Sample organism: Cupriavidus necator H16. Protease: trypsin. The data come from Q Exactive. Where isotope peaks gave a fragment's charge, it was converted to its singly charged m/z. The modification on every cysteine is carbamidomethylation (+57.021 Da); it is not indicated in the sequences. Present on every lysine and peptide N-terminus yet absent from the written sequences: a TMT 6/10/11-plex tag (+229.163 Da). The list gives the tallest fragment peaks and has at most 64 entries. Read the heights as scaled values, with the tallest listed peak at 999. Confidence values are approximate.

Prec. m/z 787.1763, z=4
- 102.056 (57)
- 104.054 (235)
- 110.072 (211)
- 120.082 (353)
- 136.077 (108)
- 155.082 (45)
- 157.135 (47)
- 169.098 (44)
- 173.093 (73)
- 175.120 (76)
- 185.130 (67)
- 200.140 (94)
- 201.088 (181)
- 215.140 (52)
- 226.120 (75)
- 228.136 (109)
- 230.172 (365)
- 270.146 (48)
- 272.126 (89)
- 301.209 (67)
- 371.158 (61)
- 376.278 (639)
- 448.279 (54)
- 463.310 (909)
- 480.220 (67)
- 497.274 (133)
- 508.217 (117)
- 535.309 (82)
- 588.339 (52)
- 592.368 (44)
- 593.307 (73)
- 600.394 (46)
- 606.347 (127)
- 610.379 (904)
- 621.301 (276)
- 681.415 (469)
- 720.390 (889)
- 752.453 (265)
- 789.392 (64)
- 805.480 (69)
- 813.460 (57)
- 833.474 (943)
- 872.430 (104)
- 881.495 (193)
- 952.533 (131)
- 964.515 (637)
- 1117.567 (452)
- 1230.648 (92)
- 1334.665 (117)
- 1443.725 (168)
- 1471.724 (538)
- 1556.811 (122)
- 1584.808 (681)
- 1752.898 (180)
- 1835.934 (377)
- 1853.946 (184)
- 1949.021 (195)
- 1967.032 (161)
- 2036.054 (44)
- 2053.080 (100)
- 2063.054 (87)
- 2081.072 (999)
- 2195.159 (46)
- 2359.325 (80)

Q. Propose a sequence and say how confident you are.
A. AFSANLMPGTDHLPATLNIAEAAFSK (99%)

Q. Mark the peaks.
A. 2081.072 -> b18; 833.474 -> b6; 463.310 -> y2; 610.379 -> y3; 720.390 -> b5; 1584.808 -> b13; 376.278 -> y1; 964.515 -> b7; 1471.724 -> b12; 681.415 -> y4; 1835.934 -> b16-H2O; 230.172 -> cleaved tag; 120.082 -> immonium F; 621.301 -> int. PGTDHL; 752.453 -> y5; 104.054 -> immonium M; 110.072 -> immonium H; 1949.021 -> b17-H2O; 881.495 -> y6; 1853.946 -> b16; 201.088 -> int. AE; 1752.898 -> b15; 1443.725 -> a12; 1967.032 -> b17; 497.274 -> int. PATLN; 952.533 -> y7; 606.347 -> b4; 1556.811 -> a13; 508.217 -> int. PGTDH; 1334.665 -> b11; 228.136 -> int. NL; 2053.080 -> a18; 200.140 -> int. NL-CO; 272.126 -> int. AEA; 2063.054 -> b18-H2O; 535.309 -> b3; 173.093 -> int. AT; 805.480 -> a6; 301.209 -> b1; 185.130 -> int. IA; 371.158 -> int. PGTD; 102.056 -> immonium E; 448.279 -> b2; 215.140 -> int. TL; 588.339 -> b4-H2O; 270.146 -> int. PAT; 157.135 -> int. IA-CO; 155.082 -> int. PG; 169.098 -> int. PA; 592.368 -> y3-H2O

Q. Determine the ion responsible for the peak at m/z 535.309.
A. The annotation at m/z 535.309 is b3, which stands for the first 3 residues (AFS), charge 1+.

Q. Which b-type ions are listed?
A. b1, b2, b3, b4, b5, b6, b7, b11, b12, b13, b15, b16, b17 and b18.